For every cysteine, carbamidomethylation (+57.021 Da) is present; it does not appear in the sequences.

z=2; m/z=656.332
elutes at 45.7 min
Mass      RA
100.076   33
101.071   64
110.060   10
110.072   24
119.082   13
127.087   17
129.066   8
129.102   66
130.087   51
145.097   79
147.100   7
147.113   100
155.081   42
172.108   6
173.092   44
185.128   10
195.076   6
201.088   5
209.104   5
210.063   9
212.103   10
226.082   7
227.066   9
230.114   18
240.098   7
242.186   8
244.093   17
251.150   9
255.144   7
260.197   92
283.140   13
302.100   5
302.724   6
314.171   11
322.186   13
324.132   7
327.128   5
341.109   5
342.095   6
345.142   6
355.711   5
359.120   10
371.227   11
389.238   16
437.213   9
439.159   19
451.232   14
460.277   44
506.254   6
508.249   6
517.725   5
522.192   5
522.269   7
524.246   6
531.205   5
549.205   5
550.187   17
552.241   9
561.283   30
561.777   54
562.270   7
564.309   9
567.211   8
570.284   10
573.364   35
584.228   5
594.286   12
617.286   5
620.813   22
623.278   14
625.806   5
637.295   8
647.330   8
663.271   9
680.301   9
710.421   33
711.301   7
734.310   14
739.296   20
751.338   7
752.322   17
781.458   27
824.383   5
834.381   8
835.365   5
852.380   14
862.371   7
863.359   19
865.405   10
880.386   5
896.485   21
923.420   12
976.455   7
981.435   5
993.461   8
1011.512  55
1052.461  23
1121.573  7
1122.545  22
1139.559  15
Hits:
  ATQDDAHLAELK: 0.99
Theoretical neutral mass: 1310.6466 Da; Share of listed intensity explained: 76%; Backbone bonds with an ion: 11 of 11; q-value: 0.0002
Fragment ions: 147.11 (y1), 260.20 (y2), 389.24 (y3), 460.28 (y4), 573.36 (y5), 710.42 (y6), 355.71 (y6^2), 781.46 (y7), 896.49 (y8), 1011.51 (y9), 506.25 (y9^2), 1139.56 (y10), 570.28 (y10^2), 620.81 (y11^2), 173.09 (b2), 531.21 (b5), 739.30 (b7), 852.38 (b8), 923.42 (b9), 1052.46 (b10), 129.10 (y1-H2O), 130.09 (y1-NH3), 242.19 (y2-H2O), 371.23 (y3-H2O), 1122.55 (y10-NH3), 561.28 (y10-H2O^2), 561.78 (y10-NH3^2), 155.08 (b2-H2O), 283.14 (b3-H2O), 584.23 (b6-H2O), 834.38 (b8-H2O), 835.37 (b8-NH3), 517.73 (b10-H2O^2), 145.10 (a2), 711.30 (a7), 647.33 (precursor-H2O^2), 185.13 (internal LA), 201.09 (internal AE), 209.10 (internal AH), 212.10 (internal TQ-H2O), 230.11 (internal TQ), 244.09 (internal QD), 251.15 (internal HL), 302.10 (internal DDA), 314.17 (internal LAE), 322.19 (internal AHL), 324.13 (internal DAH), 327.13 (internal TQD-H2O), 345.14 (internal TQD), 359.12 (internal QDD), 437.21 (internal DAHL), 439.16 (internal DDAH), 451.23 (internal HLAE), 101.07 (immonium Q), 110.07 (immonium H)

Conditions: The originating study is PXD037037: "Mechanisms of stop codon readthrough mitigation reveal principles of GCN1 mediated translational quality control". Species in the dataset: Caenorhabditis elegans and Homo sapiens. Cleavage enzyme: trypsin. Spectra were recorded on Q Exactive HF using HCD fragmentation.